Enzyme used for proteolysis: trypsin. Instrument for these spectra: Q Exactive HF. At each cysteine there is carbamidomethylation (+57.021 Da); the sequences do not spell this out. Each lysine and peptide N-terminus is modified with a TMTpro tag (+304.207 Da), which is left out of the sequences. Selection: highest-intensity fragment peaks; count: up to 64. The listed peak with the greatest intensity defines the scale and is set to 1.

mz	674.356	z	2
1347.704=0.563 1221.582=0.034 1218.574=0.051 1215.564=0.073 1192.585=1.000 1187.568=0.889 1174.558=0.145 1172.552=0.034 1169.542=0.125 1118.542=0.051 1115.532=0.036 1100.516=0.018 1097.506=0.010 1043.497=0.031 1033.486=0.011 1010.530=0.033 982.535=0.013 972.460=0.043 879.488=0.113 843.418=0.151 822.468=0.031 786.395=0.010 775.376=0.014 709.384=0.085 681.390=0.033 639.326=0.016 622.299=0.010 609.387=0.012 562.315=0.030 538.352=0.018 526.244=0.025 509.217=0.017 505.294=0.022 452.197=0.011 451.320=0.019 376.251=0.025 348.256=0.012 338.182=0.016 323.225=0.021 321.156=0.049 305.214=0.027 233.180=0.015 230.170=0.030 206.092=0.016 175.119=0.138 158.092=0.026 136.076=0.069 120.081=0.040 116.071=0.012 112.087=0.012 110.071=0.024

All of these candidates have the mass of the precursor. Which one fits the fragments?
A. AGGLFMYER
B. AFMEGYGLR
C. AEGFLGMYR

C fits best.

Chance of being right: 0.99
What each peak is: 112.09: imm. R-NH3 | 120.08: imm. F | 136.08: imm. Y | 158.09: y1-NH3 | 175.12: y1 | 305.21: tag ion | 321.16: y2-NH3 | 338.18: y2 | 348.26: a1 | 376.25: b1 | 452.20: y3-NH3 | 505.29: b2 | 509.22: y4-NH3 | 526.24: y4 | 562.32: b3 | 622.30: y5-NH3 | 639.33: y5 | 681.39: a4 | 709.38: b4 | 786.40: y6 | 822.47: b5 | 843.42: y7 | 879.49: b6 | 972.46: y8 | 982.54: a7 | 1010.53: b7 | 1347.70: parent